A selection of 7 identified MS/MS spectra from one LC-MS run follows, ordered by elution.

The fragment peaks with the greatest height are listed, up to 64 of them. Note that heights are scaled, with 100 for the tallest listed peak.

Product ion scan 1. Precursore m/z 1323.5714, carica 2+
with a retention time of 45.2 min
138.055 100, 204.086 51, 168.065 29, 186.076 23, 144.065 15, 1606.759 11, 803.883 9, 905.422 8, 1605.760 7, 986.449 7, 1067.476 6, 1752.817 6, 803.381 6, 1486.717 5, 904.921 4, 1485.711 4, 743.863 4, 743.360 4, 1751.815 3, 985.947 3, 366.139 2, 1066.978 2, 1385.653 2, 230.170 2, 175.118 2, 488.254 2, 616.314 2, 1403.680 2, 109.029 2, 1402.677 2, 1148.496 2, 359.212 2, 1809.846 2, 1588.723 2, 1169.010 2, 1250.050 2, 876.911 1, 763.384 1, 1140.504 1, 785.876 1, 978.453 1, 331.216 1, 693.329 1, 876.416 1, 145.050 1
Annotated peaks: 138.06 = oxonium HexNAc fragment, 204.09 = oxonium HexNAc, 168.07 = oxonium HexNAc-2H2O, 186.08 = oxonium HexNAc-H2O, 144.07 = oxonium HexNAc fragment, 1606.76 = Y1 isotope, 803.88 = Y1 2+ isotope, 905.42 = Y2 2+ isotope, 1605.76 = Y1, 986.45 = Y3 2+ isotope, 1067.48 = Y4 2+ isotope, 1752.82 = Y1+Fuc isotope, 803.38 = Y1 2+, 904.92 = Y2 2+, 1751.82 = Y1+Fuc, 985.95 = Y3 2+, 366.14 = oxonium HexHexNAc, 1066.98 = Y4 2+, 230.17 = cleaved tag, 175.12 = y1, 488.25 = b2, 616.31 = b3, 1403.68 = Y0 isotope, 1402.68 = Y0, 359.21 = b1, 876.91 = Y1+Fuc 2+ isotope, 763.38 = b4, 331.22 = a1, 876.42 = Y1+Fuc 2+
Peptide: [TMT6plex]-EEQFN[Glycan:HexNAc3Hex3Fuc1]STYR with an M+2 precursor, probability 90%
Calculated mass: 2643.1272 Da
Order taken from the database: N5-Y8

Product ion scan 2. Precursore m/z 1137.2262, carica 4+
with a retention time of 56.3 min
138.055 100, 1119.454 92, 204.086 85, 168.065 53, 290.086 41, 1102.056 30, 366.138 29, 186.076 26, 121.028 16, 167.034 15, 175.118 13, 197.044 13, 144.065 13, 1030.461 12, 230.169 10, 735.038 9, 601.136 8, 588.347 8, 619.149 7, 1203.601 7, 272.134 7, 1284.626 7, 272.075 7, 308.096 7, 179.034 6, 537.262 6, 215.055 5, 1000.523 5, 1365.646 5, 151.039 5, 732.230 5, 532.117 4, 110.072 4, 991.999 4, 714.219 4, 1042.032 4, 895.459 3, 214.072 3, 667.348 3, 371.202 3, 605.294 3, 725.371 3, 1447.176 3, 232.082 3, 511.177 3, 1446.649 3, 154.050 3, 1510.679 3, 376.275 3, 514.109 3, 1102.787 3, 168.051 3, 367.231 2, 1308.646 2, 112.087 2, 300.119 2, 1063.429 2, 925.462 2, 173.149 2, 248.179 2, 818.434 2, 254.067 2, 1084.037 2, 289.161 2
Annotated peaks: 138.06 = oxonium HexNAc fragment, 204.09 = oxonium HexNAc, 168.07 = oxonium HexNAc-2H2O, 290.09 = oxonium NeuGc-H2O, 1102.06 = Y1 2+, 366.14 = oxonium HexHexNAc, 186.08 = oxonium HexNAc-H2O, 144.07 = oxonium HexNAc fragment, 230.17 = cleaved tag, 735.04 = Y1 3+, 1203.60 = Y2 2+, 1284.63 = Y3 2+, 308.10 = oxonium NeuGc, 1000.52 = Y0 2+, 1365.65 = Y4 2+, 110.07 = immonium H, 667.35 = Y0 3+, 605.29 = b8 2+, 725.37 = b4, 1446.65 = Y5 2+, 376.28 = y1, 367.23 = b1, 1308.65 = b9, 925.46 = b6
Peptide: [TMT6plex]-HTEQAEFHVSDN[Glycan:HexNAc4Hex5NeuGc3]K[TMT6plex] with an M+2 precursor, probability 90%
Calculated mass: 4542.8691 Da
Order taken from the database: T2-Q4, A5-E6, F7-H8, S10-N12

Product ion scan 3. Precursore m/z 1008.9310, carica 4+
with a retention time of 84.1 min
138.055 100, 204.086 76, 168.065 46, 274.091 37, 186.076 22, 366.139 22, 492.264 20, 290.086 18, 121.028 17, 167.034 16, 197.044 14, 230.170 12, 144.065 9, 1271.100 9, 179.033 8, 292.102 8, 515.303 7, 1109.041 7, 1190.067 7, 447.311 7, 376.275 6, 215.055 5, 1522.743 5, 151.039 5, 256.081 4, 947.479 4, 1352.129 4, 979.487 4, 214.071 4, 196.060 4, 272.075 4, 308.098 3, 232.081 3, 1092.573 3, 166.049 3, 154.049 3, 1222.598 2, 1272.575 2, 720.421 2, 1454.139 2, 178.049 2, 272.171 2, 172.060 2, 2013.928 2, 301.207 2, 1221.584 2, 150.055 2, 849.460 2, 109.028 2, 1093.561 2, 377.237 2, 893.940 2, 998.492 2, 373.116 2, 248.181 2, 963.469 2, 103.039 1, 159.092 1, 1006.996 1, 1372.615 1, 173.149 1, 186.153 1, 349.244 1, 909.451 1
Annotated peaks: 138.06 = oxonium HexNAc fragment, 204.09 = oxonium HexNAc, 168.07 = oxonium HexNAc-2H2O, 274.09 = oxonium NeuAc-H2O, 186.08 = oxonium HexNAc-H2O, 366.14 = oxonium HexHexNAc, 492.26 = b2, 290.09 = oxonium NeuGc-H2O, 230.17 = cleaved tag, 144.07 = oxonium HexNAc fragment, 1271.10 = Y4 2+, 292.10 = oxonium NeuAc, 1109.04 = Y2 2+, 1190.07 = Y3 2+, 1522.74 = b12-NH3, 1352.13 = Y5 2+, 308.10 = oxonium NeuGc, 1222.60 = y11, 272.17 = y2, 377.24 = b1, 349.24 = a1
Peptide: [TMT6plex]-FDPVTGEVN[Glycan:HexNAc4Hex5NeuAc1NeuGc1]STYPR with an M+1 precursor, probability 90%
Calculated mass: 4030.6774 Da
Order taken from the database: V4-Y12, P13-R14

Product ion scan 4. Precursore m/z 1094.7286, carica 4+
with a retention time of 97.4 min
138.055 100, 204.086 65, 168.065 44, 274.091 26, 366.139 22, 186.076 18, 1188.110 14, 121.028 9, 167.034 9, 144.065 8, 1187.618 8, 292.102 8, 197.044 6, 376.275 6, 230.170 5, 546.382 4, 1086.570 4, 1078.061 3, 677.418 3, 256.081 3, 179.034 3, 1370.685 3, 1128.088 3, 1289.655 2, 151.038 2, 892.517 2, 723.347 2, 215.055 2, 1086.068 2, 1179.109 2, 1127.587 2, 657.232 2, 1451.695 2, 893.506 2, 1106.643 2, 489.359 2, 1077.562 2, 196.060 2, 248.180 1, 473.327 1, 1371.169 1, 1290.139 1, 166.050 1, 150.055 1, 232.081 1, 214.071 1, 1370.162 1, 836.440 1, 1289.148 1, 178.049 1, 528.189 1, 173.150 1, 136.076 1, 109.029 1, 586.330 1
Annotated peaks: 138.06 = oxonium HexNAc fragment, 204.09 = oxonium HexNAc, 168.07 = oxonium HexNAc-2H2O, 274.09 = oxonium NeuAc-H2O, 366.14 = oxonium HexHexNAc, 186.08 = oxonium HexNAc-H2O, 1188.11 = Y1 2+ isotope, 144.07 = oxonium HexNAc fragment, 1187.62 = Y1 2+, 292.10 = oxonium NeuAc, 376.28 = y1, 230.17 = cleaved tag, 546.38 = y3, 1086.57 = Y0 2+ isotope, 677.42 = y4, 1289.66 = Y2 2+ isotope, 892.52 = y6, 723.35 = b4, 1086.07 = Y0 2+, 657.23 = oxonium HexHexNAcNeuAc, 1106.64 = y8, 489.36 = y2, 1370.16 = Y3 2+, 836.44 = b5, 1289.15 = Y2 2+, 528.19 = oxonium Hex2HexNAc, 136.08 = immonium Y
Peptide: [TMT6plex]-SNYELN[Glycan:HexNAc4Hex5NeuAc2]DTLSQMGIK[TMT6plex], probability 90%
Calculated mass: 4374.9070 Da
Order taken from the database: S1-E4, N6-D7, T8-L9, S10-Q11

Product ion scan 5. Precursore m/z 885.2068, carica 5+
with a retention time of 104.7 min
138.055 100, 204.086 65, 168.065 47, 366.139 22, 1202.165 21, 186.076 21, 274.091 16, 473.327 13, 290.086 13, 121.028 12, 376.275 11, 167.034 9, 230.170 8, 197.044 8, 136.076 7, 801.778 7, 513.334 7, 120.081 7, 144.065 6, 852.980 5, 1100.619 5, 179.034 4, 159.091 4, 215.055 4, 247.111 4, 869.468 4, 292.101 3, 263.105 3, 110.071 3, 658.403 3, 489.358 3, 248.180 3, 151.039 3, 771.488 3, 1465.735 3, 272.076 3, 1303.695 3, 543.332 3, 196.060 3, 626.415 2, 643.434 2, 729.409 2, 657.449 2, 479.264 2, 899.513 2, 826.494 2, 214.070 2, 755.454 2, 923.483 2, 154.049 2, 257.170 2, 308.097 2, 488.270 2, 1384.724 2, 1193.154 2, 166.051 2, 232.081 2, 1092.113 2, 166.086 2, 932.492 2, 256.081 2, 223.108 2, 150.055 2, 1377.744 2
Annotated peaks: 138.06 = oxonium HexNAc fragment, 204.09 = oxonium HexNAc, 168.07 = oxonium HexNAc-2H2O, 366.14 = oxonium HexHexNAc, 1202.17 = Y1 2+, 186.08 = oxonium HexNAc-H2O, 274.09 = oxonium NeuAc-H2O, 290.09 = oxonium NeuGc-H2O, 376.28 = y1, 230.17 = cleaved tag, 801.78 = Y1 3+, 513.33 = y2, 120.08 = immonium F, 144.07 = oxonium HexNAc fragment, 1100.62 = Y0 2+, 869.47 = Y2 3+, 292.10 = oxonium NeuAc, 110.07 = immonium H, 1465.74 = Y4 2+, 1303.70 = Y2 2+, 626.42 = y3, 826.49 = y5, 755.45 = y4, 923.48 = Y3 3+, 257.17 = y2 2+, 308.10 = oxonium NeuGc, 1384.72 = Y3 2+
Peptide: [TMT6plex]-GLGFN[Glycan:HexNAc4Hex5NeuAc1NeuGc1]LTELAEAEIHK[TMT6plex] with an M+1 precursor, probability 90%
Calculated mass: 4419.9979 Da
Order taken from the database: G1-E11

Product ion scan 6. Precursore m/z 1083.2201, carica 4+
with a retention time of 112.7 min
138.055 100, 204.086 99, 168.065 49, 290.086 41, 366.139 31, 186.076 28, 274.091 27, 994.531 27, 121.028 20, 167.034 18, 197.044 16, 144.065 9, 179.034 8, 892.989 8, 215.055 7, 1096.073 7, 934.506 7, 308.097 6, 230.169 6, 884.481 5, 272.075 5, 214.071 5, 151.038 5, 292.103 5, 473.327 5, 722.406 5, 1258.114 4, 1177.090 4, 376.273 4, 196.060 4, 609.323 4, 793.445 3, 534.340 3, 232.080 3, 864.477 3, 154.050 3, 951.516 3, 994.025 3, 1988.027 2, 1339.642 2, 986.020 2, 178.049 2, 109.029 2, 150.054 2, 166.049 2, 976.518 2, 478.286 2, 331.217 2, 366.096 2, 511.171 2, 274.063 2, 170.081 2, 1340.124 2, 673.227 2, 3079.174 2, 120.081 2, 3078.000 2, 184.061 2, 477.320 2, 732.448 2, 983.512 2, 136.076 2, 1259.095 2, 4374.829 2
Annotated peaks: 138.06 = oxonium HexNAc fragment, 204.09 = oxonium HexNAc, 168.07 = oxonium HexNAc-2H2O, 290.09 = oxonium NeuGc-H2O, 366.14 = oxonium HexHexNAc, 186.08 = oxonium HexNAc-H2O, 274.09 = oxonium NeuAc-H2O, 994.53 = Y1 2+, 144.07 = oxonium HexNAc fragment, 892.99 = Y0 2+, 1096.07 = Y2 2+, 308.10 = oxonium NeuGc, 230.17 = cleaved tag, 292.10 = oxonium NeuAc, 722.41 = b4, 1258.11 = Y4 2+, 1177.09 = Y3 2+, 376.27 = y1, 609.32 = b3, 793.45 = b5, 534.34 = y3, 864.48 = b6, 951.52 = b7, 1988.03 = Y1, 478.29 = b2, 331.22 = b1, 120.08 = immonium F, 477.32 = y2
Peptide: [TMT6plex]-TFMLAASWN[Glycan:HexNAc4Hex7NeuAc1NeuGc1]GTK[TMT6plex], probability 90%
Calculated mass: 4328.8427 Da
Order taken from the database: W8-N9

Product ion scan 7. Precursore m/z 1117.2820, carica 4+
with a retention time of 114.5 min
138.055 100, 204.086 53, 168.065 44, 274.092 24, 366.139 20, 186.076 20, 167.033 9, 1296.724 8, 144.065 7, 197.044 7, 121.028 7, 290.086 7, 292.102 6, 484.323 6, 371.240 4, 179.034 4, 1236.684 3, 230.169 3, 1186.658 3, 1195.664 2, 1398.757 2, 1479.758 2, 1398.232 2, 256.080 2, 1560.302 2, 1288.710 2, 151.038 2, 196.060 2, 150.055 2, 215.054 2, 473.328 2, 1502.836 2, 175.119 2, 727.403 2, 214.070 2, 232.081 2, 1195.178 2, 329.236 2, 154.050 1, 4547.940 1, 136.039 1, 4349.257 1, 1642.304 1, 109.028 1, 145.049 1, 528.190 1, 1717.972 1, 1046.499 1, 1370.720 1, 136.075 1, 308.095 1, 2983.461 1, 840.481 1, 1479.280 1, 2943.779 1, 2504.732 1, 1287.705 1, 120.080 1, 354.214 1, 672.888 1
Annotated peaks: 138.06 = oxonium HexNAc fragment, 204.09 = oxonium HexNAc, 168.07 = oxonium HexNAc-2H2O, 366.14 = oxonium HexHexNAc, 186.08 = oxonium HexNAc-H2O, 1296.72 = Y1 2+, 144.07 = oxonium HexNAc fragment, 484.32 = y4, 371.24 = y3, 230.17 = cleaved tag, 1560.30 = Y4 2+, 1288.71 = y11, 1502.84 = y13, 175.12 = y1, 727.40 = y6, 1195.18 = Y0 2+, 329.24 = b1, 528.19 = oxonium Hex2HexNAc, 840.48 = y7, 1479.28 = Y3 2+, 120.08 = immonium F, 354.21 = y3-NH3
Peptide: [TMT6plex]-VTNETLTLTFTVLQDIPVR carrying about 2077 Da of N-glycan of unsettled composition, probability 90%

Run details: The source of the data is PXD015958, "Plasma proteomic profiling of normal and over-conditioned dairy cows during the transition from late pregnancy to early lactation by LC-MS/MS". Sample species: Bos taurus. The study asks how the plasma proteome of dairy cows changes during the transition from late pregnancy to early lactation, and whether it differs between over-conditioned (high body condition score) and normal cows. Plasma from 5 cows per group at days -49, +7 and +21 relative to calving was measured by TMT 10plex quantitative proteomics, with a pooled internal standard in each plex. Proteolysis was carried out with trypsin. These spectra were measured on Q Exactive Plus.